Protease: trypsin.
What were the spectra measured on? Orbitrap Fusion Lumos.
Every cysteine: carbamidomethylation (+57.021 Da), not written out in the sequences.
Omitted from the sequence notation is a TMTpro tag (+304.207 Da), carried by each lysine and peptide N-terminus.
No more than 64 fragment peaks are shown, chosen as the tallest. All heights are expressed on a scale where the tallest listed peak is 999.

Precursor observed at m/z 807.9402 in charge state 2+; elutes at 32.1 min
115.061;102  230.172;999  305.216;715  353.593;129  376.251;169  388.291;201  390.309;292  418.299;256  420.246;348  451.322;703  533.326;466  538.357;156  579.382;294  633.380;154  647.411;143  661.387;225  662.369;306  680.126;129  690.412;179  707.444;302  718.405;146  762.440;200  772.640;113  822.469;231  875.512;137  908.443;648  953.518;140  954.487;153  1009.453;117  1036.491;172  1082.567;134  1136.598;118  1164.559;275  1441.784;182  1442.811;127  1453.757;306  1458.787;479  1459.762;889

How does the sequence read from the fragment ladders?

Precursor (2+) at m/z 807.9402: neutral mass 1613.866 Da.

Reading from the C-terminal end, the y series starts at water plus a proton (19.018):
y1 451.322: +432.304 = K(+304.21)
y2 579.382: +128.060 = Q
y3 707.444: +128.062 = Q
y4 822.469: +115.025 = D
y5 953.518: +131.049 = M
y6 1082.567: +129.049 = E
MH+ minus the last y ion: 532.31 = a gap that could be D + L/I, or E + V, or M + P, or N + N, after taking off the terminal +304.21

b ladder, starting at 1.007 for a proton, read from the N-terminus:
b1 418.299: +417.292 = L/I with the terminal +304.21
b2 533.326: +115.027 = D
b3 662.369: +129.043 = E
b5 908.443: +246.074 = a gap that could be D + M
b6 1036.491: +128.048 = Q
b7 1164.559: +128.068 = Q
MH+ less water exceeds the last b ion by 432.30, corresponding to K(+304.21)

The matched sequence, LDEMDQQK, has a theoretical mass of 1613.858 Da. The mass differences alone cannot distinguish L from I.

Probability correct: 0.99
Marked peaks: 305.216 -> whole tag | 390.309 -> a1 | 418.299 -> b1 | 451.322 -> y1 | 533.326 -> b2 | 579.382 -> y2 | 662.369 -> b3 | 690.412 -> y3-NH3 | 707.444 -> y3 | 822.469 -> y4 | 908.443 -> b5 | 953.518 -> y5 | 1036.491 -> b6 | 1082.567 -> y6 | 1164.559 -> b7